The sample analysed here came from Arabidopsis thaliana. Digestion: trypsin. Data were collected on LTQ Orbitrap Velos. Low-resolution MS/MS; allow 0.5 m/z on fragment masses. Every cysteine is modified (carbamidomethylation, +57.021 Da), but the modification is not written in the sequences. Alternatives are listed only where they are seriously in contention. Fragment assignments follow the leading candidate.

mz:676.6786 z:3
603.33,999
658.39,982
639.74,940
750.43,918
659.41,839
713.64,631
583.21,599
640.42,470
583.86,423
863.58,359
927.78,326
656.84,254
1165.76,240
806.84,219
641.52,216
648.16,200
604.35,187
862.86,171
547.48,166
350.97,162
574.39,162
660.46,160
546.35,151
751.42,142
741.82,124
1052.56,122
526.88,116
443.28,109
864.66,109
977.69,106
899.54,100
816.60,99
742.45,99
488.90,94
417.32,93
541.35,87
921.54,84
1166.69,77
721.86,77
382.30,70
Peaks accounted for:
y3 +IER	417.32
y4 +E	546.35
y5 +G	603.33
y6 +F	750.43
y7 +L	863.58
y8++ +I	488.90
b8	921.54
b9 +M	1052.56
b9++	526.88
b10 +I	1165.76
b10++	583.21
b11++ +L	639.74
b12++ +F	713.64
b13++ +G	741.82
b14++ +E	806.84
b15++ +I	862.86
b16++ +E	927.78
b10-H2O++	574.39
y5 M+1	604.35
y6 M+1	751.42
y7 M+1	864.66
b10 M+1	1166.69
Peptide call: DEQILHNAMILFGEIER - almost certain, 99%
Theoretical neutral mass: 2027.0146 Da
Precursor error: -0.3 ppm
Bonds covered: 9 of 16
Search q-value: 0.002
Precursor neutral mass: 2027.014 Da
Order not shown by the fragments: D1-A8